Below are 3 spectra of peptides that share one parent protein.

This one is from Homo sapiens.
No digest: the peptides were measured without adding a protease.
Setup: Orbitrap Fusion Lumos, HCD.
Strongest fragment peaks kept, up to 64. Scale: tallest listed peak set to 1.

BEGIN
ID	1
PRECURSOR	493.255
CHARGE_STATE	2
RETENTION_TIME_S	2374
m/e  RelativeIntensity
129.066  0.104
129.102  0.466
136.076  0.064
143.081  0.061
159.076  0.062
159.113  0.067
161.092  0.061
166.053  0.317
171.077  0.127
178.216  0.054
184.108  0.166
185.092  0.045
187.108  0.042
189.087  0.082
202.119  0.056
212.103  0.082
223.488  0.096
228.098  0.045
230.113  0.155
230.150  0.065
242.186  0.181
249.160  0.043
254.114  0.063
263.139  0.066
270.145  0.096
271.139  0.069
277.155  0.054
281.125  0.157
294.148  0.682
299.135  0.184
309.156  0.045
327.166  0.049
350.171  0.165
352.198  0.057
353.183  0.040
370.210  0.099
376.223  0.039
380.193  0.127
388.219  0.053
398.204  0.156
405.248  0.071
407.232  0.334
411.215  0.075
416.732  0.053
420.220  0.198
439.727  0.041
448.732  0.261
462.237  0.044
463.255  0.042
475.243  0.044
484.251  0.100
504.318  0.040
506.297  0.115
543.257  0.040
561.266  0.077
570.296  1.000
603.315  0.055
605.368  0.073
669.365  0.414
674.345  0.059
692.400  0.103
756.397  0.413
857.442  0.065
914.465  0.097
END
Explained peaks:
m/z 166.05: y1 +M(ox)
m/z 294.15: y2 +K
m/z 407.23: y3 +L
m/z 570.30: y4 +Y
m/z 669.37: y5 +V
m/z 756.40: y6 +S
m/z 857.44: y7 +T
m/z 914.47: y8 +G
m/z 129.07: b2 +AG
m/z 230.11: b3 +T
m/z 230.15: y2-CH4SO
m/z 506.30: y4-CH4SO
m/z 605.37: y5-CH4SO
m/z 692.40: y6-CH4SO
m/z 420.22: y7-H2O 2+
m/z 448.73: y8-H2O 2+
m/z 212.10: b3-H2O
m/z 299.14: b4-H2O
m/z 398.20: b5-H2O
m/z 561.27: b6-H2O
m/z 674.35: b7-H2O
m/z 202.12: a3
m/z 484.25: parent-H2O 2+
m/z 159.08: internal-GT
m/z 159.11: internal-SV-CO
m/z 161.09: internal-TS-CO
m/z 171.08: internal-TS-H2O
m/z 187.11: internal-SV
m/z 189.09: internal-TS
m/z 242.19: internal-LK
m/z 249.16: internal-YL-CO
m/z 263.14: internal-VY
m/z 277.16: internal-YL
m/z 350.17: internal-SVY
m/z 376.22: internal-VYL
m/z 405.25: internal-YLK
m/z 463.26: internal-SVYL
m/z 504.32: internal-VYLK
m/z 136.08: imm. Y
Call: AGTSVYLKM(ox)
ID confidence: 99%

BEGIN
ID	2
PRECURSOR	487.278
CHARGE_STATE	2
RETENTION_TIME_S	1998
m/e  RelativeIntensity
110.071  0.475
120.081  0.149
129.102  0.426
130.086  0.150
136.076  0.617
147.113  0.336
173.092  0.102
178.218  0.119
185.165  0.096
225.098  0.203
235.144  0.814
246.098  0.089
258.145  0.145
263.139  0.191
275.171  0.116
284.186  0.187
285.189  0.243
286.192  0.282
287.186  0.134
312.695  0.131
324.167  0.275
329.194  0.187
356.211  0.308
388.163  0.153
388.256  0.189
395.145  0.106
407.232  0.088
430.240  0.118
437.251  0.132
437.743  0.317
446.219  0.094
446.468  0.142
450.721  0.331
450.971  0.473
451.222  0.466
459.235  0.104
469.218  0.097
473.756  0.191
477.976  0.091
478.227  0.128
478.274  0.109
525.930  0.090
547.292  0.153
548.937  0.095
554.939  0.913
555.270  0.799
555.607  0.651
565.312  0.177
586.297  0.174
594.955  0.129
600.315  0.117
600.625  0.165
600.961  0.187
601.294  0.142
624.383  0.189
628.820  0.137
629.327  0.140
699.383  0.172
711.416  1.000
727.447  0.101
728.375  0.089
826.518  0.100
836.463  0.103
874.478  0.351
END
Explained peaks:
m/z 147.11: y1 +K
m/z 275.17: y2 +Q
m/z 388.26: y3 +I
m/z 624.38: y5 +HV
m/z 312.70: y5 2+
m/z 711.42: y6 +S
m/z 356.21: y6 2+
m/z 874.48: y7 +Y
m/z 437.74: y7 2+
m/z 263.14: b2 +VY
m/z 586.30: b5 +SHV
m/z 699.38: b6 +I
m/z 129.10: y1-H2O
m/z 130.09: y1-NH3
m/z 258.15: y2-NH3
m/z 469.22: b4-H2O
m/z 235.14: a2
m/z 478.27: parent-H2O 2+
m/z 324.17: internal-SHV
m/z 388.16: internal-YSH
m/z 437.25: internal-SHVI
m/z 110.07: imm. H
m/z 136.08: imm. Y
Call: VYSHVIQK
ID confidence: 99%

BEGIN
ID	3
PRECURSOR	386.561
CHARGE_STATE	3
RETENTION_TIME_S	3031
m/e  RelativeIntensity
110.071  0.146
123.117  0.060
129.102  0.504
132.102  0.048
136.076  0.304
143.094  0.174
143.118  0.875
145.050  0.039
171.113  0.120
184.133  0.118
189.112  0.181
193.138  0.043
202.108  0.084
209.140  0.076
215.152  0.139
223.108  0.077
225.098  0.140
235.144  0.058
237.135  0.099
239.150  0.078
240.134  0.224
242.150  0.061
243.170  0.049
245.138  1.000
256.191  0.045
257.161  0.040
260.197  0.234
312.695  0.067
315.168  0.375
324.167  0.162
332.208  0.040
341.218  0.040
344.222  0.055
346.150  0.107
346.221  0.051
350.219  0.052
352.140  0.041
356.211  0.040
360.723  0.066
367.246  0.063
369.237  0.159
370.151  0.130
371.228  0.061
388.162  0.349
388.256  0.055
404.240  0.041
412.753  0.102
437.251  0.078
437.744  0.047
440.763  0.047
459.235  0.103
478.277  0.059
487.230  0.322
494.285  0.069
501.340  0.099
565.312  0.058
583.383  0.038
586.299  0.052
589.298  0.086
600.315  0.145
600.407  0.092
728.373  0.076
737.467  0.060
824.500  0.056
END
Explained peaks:
m/z 132.10: y1 +L
m/z 260.20: y2 +K
m/z 388.26: y3 +Q
m/z 501.34: y4 +I
m/z 600.41: y5 +V
m/z 737.47: y6 +H
m/z 369.24: y6 2+
m/z 824.50: y7 +S
m/z 412.75: y7 2+
m/z 494.29: y8 2+ +Y
m/z 171.11: b2 +AV
m/z 243.17: y2-NH3
m/z 371.23: y3-NH3
m/z 583.38: y5-NH3
m/z 360.72: y6-NH3 2+
m/z 404.24: y7-NH3 2+
m/z 143.12: a2
m/z 324.17: internal-SHV
m/z 341.22: internal-VIQ
m/z 350.22: internal-HVI
m/z 370.15: internal-YSH-H2O
m/z 388.16: internal-YSH
m/z 437.25: internal-SHVI
m/z 478.28: internal-HVIQ
m/z 487.23: internal-VYSH
m/z 110.07: imm. H
m/z 136.08: imm. Y
Call: AVYSHVIQKL
ID confidence: 99%

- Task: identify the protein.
  L-serine dehydratase/L-threonine deaminase (SDS, P20132).

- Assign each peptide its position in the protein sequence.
  AGTSVYLKM (23-31), AVYSHVIQKL (276-285), VYSHVIQK (277-284).

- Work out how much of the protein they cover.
  In residues: 19 of 328, or 6%.